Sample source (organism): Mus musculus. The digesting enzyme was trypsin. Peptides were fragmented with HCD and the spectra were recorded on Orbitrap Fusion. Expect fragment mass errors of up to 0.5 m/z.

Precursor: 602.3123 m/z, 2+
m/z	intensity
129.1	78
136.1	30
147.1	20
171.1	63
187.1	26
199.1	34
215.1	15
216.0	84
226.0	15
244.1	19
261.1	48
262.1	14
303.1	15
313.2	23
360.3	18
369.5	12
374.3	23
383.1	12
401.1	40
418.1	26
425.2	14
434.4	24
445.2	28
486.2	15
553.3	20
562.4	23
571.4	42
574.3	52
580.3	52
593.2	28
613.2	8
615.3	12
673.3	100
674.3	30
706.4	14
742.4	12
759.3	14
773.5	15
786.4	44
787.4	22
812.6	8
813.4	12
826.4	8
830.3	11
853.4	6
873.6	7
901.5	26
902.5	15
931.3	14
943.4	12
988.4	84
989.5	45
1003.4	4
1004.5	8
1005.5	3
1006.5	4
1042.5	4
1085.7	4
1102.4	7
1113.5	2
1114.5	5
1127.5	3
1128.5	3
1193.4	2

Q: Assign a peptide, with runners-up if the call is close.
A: {"TNSDIVEALNK": "99%"}

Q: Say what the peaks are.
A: 129.1 is y1-H2O, 147.1 is y1, 199.1 is b2-NH3, 216.0 is b2, 244.1 is y2-NH3, 261.1 is y2, 303.1 is b3, 374.3 is y3, 401.1 is b4-NH3, 418.1 is b4, 445.2 is y4, 574.3 is y5, 593.2 is precursor-H2O^2+, 613.2 is b6-NH3, 673.3 is y6, 674.3 is y6 isotope, 759.3 is b7, 786.4 is y7, 787.4 is y7 isotope, 830.3 is b8, 901.5 is y8, 902.5 is y8 isotope, 943.4 is b9, 988.4 is y9, 989.5 is y9 isotope, 1102.4 is y10